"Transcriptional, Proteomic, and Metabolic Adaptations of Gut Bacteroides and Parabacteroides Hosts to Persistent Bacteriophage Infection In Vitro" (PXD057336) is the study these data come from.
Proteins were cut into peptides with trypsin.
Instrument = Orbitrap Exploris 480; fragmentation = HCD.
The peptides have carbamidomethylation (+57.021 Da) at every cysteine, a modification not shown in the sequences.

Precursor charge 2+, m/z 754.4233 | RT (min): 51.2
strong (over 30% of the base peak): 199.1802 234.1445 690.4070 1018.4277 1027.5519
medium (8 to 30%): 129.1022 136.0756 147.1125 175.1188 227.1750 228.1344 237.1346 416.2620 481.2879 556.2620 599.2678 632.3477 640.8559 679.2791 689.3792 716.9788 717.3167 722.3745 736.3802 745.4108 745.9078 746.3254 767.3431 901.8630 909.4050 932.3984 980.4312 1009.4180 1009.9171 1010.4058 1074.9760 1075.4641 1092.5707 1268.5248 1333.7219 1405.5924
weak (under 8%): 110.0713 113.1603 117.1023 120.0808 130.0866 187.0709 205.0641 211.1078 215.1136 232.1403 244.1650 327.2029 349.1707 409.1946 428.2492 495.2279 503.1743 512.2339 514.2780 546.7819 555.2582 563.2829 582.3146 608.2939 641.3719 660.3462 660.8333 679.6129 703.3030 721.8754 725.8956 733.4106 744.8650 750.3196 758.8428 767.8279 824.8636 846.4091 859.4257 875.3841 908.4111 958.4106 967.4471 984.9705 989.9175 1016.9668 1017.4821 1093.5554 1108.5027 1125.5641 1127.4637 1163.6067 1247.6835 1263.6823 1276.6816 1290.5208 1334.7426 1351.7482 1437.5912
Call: LNPRPGASLGEAIGR - 0.90
Precursor error: +3.6 ppm
Bond coverage: 6 of 14
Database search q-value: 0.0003
Precursor neutral mass: 1506.832 Da
Order not fixed by the main ion series: L1-N2, P3-R4, P5-E11
Labelled peaks: 175.1188 -> y1 +R, 232.1403 -> y2 +G, 416.2620 -> y4 +AI, 1027.5519 -> y11, 514.2780 -> y11^2, 640.8559 -> y13^2 +PR, 228.1344 -> b2 +LN, 481.2879 -> b4 +PR, 1092.5707 -> b11, 1163.6067 -> b12 +A, 582.3146 -> b12^2, 1333.7219 -> b14 +IG, 215.1136 -> y2-17, 1263.6823 -> y13-17, 632.3477 -> y13-17^2, 211.1078 -> b2-17, 689.3792 -> b7-17, 745.4108 -> precursor-18^2, 745.9078 -> precursor-17^2
Likely co-fragmented peptide: IIGDNTDKHCQAYFSYDSK [z=3] - 147.1125 -> y1, 227.1750 -> b2, 234.1445 -> y2, 349.1707 -> y3, 512.2339 -> y4, 599.2678 -> y5, 980.4312 -> y8, 1268.5248 -> y10